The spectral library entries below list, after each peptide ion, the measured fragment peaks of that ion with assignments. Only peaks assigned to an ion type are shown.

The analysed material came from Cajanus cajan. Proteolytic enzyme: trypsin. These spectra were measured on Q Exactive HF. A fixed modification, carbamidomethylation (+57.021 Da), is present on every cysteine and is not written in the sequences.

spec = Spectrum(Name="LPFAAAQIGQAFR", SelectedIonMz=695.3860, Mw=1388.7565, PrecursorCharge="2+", mz=np.array([143.082, 158.092, 175.119, 183.149, 191.118, 211.144, 217.133, 219.113, 245.128, 257.124, 271.141, 290.150, 299.172, 305.161, 316.165, 322.187, 340.202, 342.176, 358.212, 376.197, 384.226, 387.202, 393.224, 401.255, 429.250, 458.239, 472.291, 500.286, 521.283, 543.329, 561.276, 571.323, 578.304, 586.300, 638.843, 691.388, 699.383, 802.419, 819.446, 873.458, 890.484, 944.496, 961.521, 1015.532, 1032.558, 1162.599, 1179.627, 1276.680]), intensity=np.array([2, 2, 13, 20, 5, 24, 38, 8, 32, 2, 3, 5, 1, 3, 44, 3, 5, 3, 11, 2, 2, 20, 6, 5, 11, 9, 5, 4, 4, 2, 1, 2, 41, 6, 6, 33, 5, 9, 42, 5, 71, 2, 83, 4, 100, 3, 74, 11]), label=["int. AA", "y1-NH3", "y1", "a2", "int. FA-CO", "b2", "int. PF-CO", "int. FA", "int. PF", "int. GQA", "int. AAQ", "int. FAA", "int. QIG", "y2-NH3", "int. PFA", "y2", "b3-H2O", "int. AAAQ", "b3", "y3-NH3", "int. AAQI", "int. PFAA", "y3", "a4", "b4", "int. PFAAA", "a5", "b5", "y4", "a6", "y5-NH3", "b6", "y5", "int. PFAAAQ", "y12++", "y6", "b7", "y7-NH3", "y7", "y8-NH3", "y8", "y9-NH3", "y9", "y10-NH3", "y10", "y11-NH3", "y11", "y12"])
ID confidence: 0.99